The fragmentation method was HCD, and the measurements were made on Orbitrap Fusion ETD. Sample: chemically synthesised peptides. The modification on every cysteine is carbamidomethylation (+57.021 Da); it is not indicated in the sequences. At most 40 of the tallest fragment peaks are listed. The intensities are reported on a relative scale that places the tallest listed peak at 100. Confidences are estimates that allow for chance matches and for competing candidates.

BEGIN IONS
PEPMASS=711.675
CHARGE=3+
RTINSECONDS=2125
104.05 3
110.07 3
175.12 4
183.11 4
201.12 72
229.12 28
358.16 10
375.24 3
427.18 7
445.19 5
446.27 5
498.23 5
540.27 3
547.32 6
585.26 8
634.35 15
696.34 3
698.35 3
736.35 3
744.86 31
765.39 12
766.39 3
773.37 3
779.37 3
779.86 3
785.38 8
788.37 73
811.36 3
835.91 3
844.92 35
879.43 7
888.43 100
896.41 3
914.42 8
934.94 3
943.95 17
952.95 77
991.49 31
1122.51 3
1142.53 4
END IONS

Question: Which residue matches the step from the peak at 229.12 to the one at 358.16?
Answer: That is a gap of 129.04, so it matches glutamate (E) (residue mass 129.04).

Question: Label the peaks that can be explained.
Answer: 104.05 (Imm-M) | 175.12 (y1) | 201.12 (a2) | 229.12 (b2) | 358.16 (b3) | 375.24 (y3) | 427.18 (b4-H2O) | 445.19 (b4) | 446.27 (y4) | 498.23 (int PRED) | 540.27 (b5-H2O) | 547.32 (y5) | 634.35 (y6) | 696.34 (y12++) | 736.35 (y13-NH3++) | 744.86 (y13++) | 765.39 (y7) | 766.39 (y7 isotope) | 779.37 (y14-H2O++) | 779.86 (y14-NH3++) | 788.37 (y14++) | 835.91 (y15-H2O++) | 844.92 (y15++) | 879.43 (y16-H2O++) | 888.43 (y16++) | 943.95 (y17-H2O++) | 952.95 (y17++) | 991.49 (y9) | 1142.53 (b10)

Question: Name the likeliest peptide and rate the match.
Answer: DLESLSPREDPEMSTALSR (prob. 0.99)